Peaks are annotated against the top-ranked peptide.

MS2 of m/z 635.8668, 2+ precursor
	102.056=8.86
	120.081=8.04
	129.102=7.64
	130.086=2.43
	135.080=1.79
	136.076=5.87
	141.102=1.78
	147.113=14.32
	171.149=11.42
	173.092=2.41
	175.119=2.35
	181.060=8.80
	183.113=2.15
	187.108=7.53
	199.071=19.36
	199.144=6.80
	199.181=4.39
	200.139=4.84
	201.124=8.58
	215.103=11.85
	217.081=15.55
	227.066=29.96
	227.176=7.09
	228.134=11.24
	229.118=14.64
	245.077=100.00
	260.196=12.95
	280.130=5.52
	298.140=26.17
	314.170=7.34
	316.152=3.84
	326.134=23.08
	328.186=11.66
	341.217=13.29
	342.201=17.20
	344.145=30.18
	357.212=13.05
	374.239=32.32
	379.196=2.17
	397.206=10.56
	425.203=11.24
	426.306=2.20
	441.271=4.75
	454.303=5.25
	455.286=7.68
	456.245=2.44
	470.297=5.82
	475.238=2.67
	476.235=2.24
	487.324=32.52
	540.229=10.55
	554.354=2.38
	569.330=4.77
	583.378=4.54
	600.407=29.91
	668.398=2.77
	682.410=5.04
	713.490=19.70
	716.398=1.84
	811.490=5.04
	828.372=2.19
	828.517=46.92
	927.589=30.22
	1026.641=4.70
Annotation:
147.11 → y1
260.20 → y2
374.24 → y3
487.32 → y4
600.41 → y5
713.49 → y6
828.52 → y7
927.59 → y8
245.08 → b2
344.15 → b3
129.10 → y1-H2O
130.09 → y1-NH3
357.21 → y3-NH3
470.30 → y4-NH3
583.38 → y5-NH3
811.49 → y7-NH3
455.29 → y8-H2O^2+
227.07 → b2-H2O
326.13 → b3-H2O
425.20 → b4-H2O
540.23 → b5-H2O
102.06 → a1
217.08 → a2
316.15 → a3
171.15 → internal VV-CO
187.11 → internal DV-CO
199.14 → internal VV
199.18 → internal IL-CO
200.14 → internal LN-CO
201.12 → internal DI-CO
215.10 → internal DV
227.18 → internal IL
228.13 → internal LN
229.12 → internal DI
314.17 → internal DVV
328.19 → internal VDI
341.22 → internal LLN
342.20 → internal DIL
441.27 → internal VDIL
454.30 → internal ILLN
Likeliest peptide: EDVVDILLNLK
Conf.: firm, 99%
Also possible: none
PTMs: none; Chemical formula: C57H99N13O19; Monoisotopic mass: 1269.7180 Da; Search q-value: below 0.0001

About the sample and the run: Digestion enzyme: trypsin. The mass spectrometer used for acquisition was Q Exactive.